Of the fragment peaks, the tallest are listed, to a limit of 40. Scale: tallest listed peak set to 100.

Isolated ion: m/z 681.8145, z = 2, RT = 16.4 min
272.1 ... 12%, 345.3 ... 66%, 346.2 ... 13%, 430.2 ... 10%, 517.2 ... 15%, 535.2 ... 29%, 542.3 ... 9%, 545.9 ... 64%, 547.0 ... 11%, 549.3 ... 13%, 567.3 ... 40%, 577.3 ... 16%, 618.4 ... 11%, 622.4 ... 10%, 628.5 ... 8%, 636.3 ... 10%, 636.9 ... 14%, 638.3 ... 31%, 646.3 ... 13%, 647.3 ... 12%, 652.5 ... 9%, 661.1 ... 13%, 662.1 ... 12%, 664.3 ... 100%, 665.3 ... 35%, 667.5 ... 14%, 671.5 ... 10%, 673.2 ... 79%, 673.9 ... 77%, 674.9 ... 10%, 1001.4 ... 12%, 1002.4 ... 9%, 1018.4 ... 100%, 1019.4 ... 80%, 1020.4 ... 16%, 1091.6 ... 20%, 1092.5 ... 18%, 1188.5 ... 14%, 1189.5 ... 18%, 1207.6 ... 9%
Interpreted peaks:
y3 +VAR: 345.3
y5 +GD: 517.2
y10: 1020.4
y11 +A: 1091.6
b2 +RD: 272.1
b5 +AAQ: 542.3
b10: 1018.4
b12 +VA: 1188.5
y12-NH3: 1189.5
b10-NH3: 1001.4
prec-H2O++: 673.2
b10-NH3 13C: 1002.4
b10 13C: 1019.4
Best hit: RDAAQC[Carbamidomethyl]SGGDVAR (confident, 99%)
Chemical formula: C51H87N21O21S; Theoretical neutral mass: 1361.6106 Da; Precursor mass error: +2.8 ppm; Explained intensity: 42%; Bond coverage: 6 of 12; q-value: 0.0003; Organism: Homo sapiens; Observed mass: 1361.614 Da; Specificity: one end was not made by the enzyme; Order taken from the database: R1-D2, A4-Q5, C6-G8, G9-D10, V11-A12

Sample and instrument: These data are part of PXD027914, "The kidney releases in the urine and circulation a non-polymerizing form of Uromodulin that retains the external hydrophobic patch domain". Sample origin: Homo sapiens. Sample conditions: method: Orbitrap Fusion Lumos, chymotrypsin digest, CID. The digestion used chymotrypsin. Fragmentation used: CID. MS2 resolution: low (0.5 m/z tolerance).